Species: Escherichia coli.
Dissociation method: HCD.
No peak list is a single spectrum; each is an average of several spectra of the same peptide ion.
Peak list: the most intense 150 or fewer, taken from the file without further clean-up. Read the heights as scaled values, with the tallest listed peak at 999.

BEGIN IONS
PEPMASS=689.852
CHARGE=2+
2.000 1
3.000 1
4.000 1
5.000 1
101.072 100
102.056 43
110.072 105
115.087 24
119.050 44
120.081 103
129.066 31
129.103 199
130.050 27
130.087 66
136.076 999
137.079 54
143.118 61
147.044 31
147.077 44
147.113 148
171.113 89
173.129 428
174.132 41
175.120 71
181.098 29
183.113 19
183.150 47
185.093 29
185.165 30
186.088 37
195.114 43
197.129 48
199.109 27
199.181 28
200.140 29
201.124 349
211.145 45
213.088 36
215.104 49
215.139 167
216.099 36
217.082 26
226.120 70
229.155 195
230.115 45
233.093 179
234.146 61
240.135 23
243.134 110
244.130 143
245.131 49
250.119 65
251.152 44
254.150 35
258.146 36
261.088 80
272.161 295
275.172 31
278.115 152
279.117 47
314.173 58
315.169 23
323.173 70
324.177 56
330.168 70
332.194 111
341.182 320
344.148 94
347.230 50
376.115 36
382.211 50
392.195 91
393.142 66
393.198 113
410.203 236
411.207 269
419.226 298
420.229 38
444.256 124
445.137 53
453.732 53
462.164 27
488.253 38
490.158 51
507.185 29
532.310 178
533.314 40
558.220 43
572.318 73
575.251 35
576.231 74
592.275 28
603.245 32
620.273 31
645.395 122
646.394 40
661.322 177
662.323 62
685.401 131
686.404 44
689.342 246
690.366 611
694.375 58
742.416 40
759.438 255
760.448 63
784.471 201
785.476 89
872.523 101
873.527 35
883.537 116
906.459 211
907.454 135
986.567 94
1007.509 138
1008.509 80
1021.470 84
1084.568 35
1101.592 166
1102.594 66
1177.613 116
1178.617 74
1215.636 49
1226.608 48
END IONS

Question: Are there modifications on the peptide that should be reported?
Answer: No modifications to list.

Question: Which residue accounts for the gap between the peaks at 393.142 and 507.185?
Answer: Between the peaks lies a gap of 114.043, matching asparagine (N), for which the residue mass is 114.043.

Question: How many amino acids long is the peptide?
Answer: The peptide is 12 residues long.

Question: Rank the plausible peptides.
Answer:
- YNDNLNLLSGQK (confidence 99%)

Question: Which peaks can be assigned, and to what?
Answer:
147.113	y1+
275.172	y2+
332.194	y3+
419.226	y4+
532.310	y5+
645.395	y6+
759.438	y7+
872.523	y8+
986.567	y9+
1101.592	y10+
1215.636	y11+
278.115	b2+
393.142	b3+
507.185	b4+
620.273	b5+
129.103	y1-H2O+
130.087	y1-NH3+
258.146	y2-NH3+
315.169	y3-NH3+
742.416	y7-NH3+
1084.568	y10-NH3+
261.088	b2-NH3+
376.115	b3-NH3+
490.158	b4-NH3+
603.245	b5-NH3+
250.119	a2+
592.275	a5+
101.072	Q immonium
136.076	Y immonium
137.079	Y immonium isotope
279.117	b2+ isotope
420.229	y4+ isotope
533.314	y5+ isotope
646.394	y6+ isotope
760.448	y7+ isotope
873.527	y8+ isotope
1102.594	y10+ isotope

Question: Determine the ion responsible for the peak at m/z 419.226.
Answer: The m/z 419.226 peak is y4+, meaning the last 4 residues (SGQK), charge 1+.

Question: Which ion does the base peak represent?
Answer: The peak at m/z 136.076 belongs to Y immonium, i.e. the immonium ion of tyrosine.

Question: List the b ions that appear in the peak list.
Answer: b2, b3, b4 and b5.